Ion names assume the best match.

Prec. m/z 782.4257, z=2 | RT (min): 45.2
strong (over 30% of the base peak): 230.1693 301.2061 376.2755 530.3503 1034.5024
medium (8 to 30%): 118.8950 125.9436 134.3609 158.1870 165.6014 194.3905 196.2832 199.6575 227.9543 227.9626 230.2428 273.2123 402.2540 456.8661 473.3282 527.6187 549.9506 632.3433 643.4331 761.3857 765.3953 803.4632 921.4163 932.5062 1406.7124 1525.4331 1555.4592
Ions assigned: 376.2755 is y1 +K(+229.16); 473.3282 is y2 +P; 530.3503 is y3 +G; 643.4331 is y4 +I; 803.4632 is y5 +C(+57.02); 932.5062 is y6 +E; 301.2061 is b1 +(+229.16)-A; 402.2540 is b2 +T; 632.3433 is b4 +TE; 761.3857 is b5 +E; 921.4163 is b6 +C(+57.02); 1034.5024 is b7 +I; 273.2123 is a1; 230.1693 is intact tag
Putative IDs:
1. (+229.16)-ATTEEC(+57.02)IGPK(+229.16) 99%
Mods: a TMT 6/10/11-plex tag on the N-terminus, carbamidomethylation on C6 and a TMT 6/10/11-plex tag on K10
Theoretical neutral mass: 1562.8380 Da
Share of listed intensity explained: 65%
Bonds covered: 8 of 9
Order taken from the database: T3-E4

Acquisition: In terms of species, the sample is from Drosophila melanogaster. Sample conditions: material: embryos; time: 18-24 h after egg laying; extract: anti-HA immunoprecipitation; mixed conditions: BRWD3-HA IP and Oregon-R control IP, 3 replicates each. The proteins underwent trypsin digestion. The fragmentation method was HCD, and the measurements were made on Orbitrap Fusion.